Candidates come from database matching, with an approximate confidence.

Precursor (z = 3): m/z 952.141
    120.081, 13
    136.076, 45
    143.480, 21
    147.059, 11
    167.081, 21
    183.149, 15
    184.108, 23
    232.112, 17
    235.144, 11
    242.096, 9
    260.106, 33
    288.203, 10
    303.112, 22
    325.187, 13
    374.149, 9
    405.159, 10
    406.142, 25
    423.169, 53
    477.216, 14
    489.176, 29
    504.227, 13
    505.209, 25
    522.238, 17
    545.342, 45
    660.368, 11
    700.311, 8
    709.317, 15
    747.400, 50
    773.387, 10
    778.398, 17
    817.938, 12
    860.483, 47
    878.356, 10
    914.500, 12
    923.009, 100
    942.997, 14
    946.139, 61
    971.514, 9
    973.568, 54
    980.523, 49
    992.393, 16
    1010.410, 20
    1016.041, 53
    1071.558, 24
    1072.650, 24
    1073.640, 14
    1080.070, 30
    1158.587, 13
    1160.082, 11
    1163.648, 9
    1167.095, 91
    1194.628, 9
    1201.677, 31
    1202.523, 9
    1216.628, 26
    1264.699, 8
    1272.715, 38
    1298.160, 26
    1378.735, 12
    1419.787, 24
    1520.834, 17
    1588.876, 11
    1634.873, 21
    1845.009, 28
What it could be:
* QMYVC[Propionamide]QADPINTFAEVLISDLREK [strong, 90%]
Modifications: propionamide on C5
Protein: Condensin complex subunit capg-1 (capg-1, G5EFJ4)
Location: 444-467
Taxon: Caenorhabditis elegans
Measured neutral mass: 2853.401 Da
Labelled peaks: y16 2+ 923.009 | y20 2+ 1167.095 | precursor-H2O 3+ 946.139 | y8 973.568 | y18 2+ 1016.041 | b3 423.169 | y6 747.400 | y17 2+ 980.523 | y7 860.483 | imm Y 136.076 | y4 545.342 | y11 1272.715 | b2 260.106 | y10 1201.677 | y19 2+ 1080.070 | int C[Propionamide]QAD 489.176 | y16 1845.009 | y22 2+ 1298.160 | y21 2+ 1216.628 | b3-NH3 406.142 | b4-NH3 505.209 | y19-NH3 2+ 1071.558 | y12 1419.787 | int C[Propionamide]Q 303.112 | y14 1634.873 | b8 1010.410 | b4 522.238 | y13 1520.834 | a2 232.112 | b8-H2O 992.393 | imm F 120.081 | b4-H2O 504.227 | int PIN 325.187 | y20-NH3 2+ 1158.587 | y16-NH3 2+ 914.500 | y14 2+ 817.938 | y5 660.368 | b7-NH3 878.356 | b3-H2O 405.159 | b2-H2O 242.096 | int C[Propionamide]QA 374.149 | y17-H2O 2+ 971.514 | b10-H2O 1202.523

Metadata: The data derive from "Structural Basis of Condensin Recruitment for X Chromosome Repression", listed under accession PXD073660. Biological source: Caenorhabditis elegans. Recombinant proteins cross-linked with 0.5 mM BS3, cross-linked bands excised from SDS-PAGE, in-gel trypsin digest; Vanquish Neo with 50 cm µPAC Neo column, 60 min gradient; Orbitrap Ascend DDA, stepped HCD. The proteins were cleaved with trypsin. Note that the instrument was Orbitrap Ascend.